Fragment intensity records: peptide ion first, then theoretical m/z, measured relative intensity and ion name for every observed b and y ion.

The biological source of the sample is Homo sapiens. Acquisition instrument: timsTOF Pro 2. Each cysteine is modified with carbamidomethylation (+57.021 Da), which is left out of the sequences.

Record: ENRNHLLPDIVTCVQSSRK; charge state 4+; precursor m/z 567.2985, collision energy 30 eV
326.15;131 [b5++]  352.71;239 [y6++]  382.69;563 [b6++]  390.25;135 [y3]  400.19;125 [b3]
439.24;368 [b7++]  477.28;369 [y4]  483.25;345 [y8++]  514.24;215 [b4]  532.78;215 [y9++]
545.28;369 [b9++]  589.32;261 [y10++]  601.82;1000 [b10++]  605.34;525 [y5]  646.84;201 [y11++]
651.30;487 [b5]  651.35;174 [b11++]  695.36;507 [y12++]  701.88;155 [b12++]  704.40;293 [y6]
751.90;111 [y13++]  764.38;155 [b6]  781.89;152 [b13++]  864.44;234 [y7]  877.46;466 [b7]
965.48;182 [y8]  1064.55;134 [y9]  1089.54;54 [b9]  1177.64;104 [y10]  1202.63;80 [b10]
1292.66;41 [y11]

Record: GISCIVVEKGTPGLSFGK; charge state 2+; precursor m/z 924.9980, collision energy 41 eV
531.26;1000 [b5]  705.39;869 [y7]  863.46;430 [y9]  991.56;607 [y10]  1219.67;944 [y12]

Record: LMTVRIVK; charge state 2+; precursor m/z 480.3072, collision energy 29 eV
515.37;307 [y4]  601.35;203 [b5]  614.43;235 [y5]  714.43;278 [b6]  715.48;1000 [y6]
813.50;278 [b7]  846.52;265 [y7]

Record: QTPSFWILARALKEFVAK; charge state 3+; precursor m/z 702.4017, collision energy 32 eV
230.11;940 [b2]  464.29;377 [y4]  593.33;234 [y5]  623.39;455 [y11++]  679.93;593 [y12++]
721.42;545 [y6]  756.94;467 [b13++]  772.97;617 [y13++]  821.46;497 [b14++]  846.50;826 [y14++]
890.02;599 [y15++]  894.99;515 [b15++]  938.55;1000 [y16++]  973.51;563 [b8]  980.05;509 [b17++]
1358.85;503 [y12]

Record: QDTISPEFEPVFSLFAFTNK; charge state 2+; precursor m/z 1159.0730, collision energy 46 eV
261.16;405 [y2]  345.14;719 [b3]  362.20;399 [y3]  458.22;928 [b4]  545.26;1000 [b5]
580.31;451 [y5]  727.38;242 [y6]  771.35;458 [b7]  918.42;327 [b8]  927.49;216 [y8]
1047.46;523 [b9]  1270.68;307 [y11]  1390.65;366 [b12]  1399.73;242 [y12]

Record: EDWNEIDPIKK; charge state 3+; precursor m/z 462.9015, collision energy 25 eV
243.18;1000 [y4++]  478.77;788 [y8++]  485.34;696 [y4]  545.20;489 [b4]  600.37;179 [y5]
629.33;424 [y10++]  674.24;114 [b5]  713.46;582 [y6]  787.33;473 [b6]  842.50;130 [y7]
956.54;913 [y8]

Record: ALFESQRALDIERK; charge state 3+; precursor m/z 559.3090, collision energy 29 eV
303.21;56 [y2]  332.20;59 [b3]  432.26;55 [y3]  545.34;57 [y4]  564.83;73 [y9++]
566.29;6 [b10++]  608.34;211 [y10++]  660.37;99 [y5]  672.87;198 [y11++]  687.36;76 [b12++]
746.40;1000 [y12++]  773.45;49 [y6]  802.94;55 [y13++]  832.43;47 [b7]  844.49;44 [y7]
1131.58;30 [b10]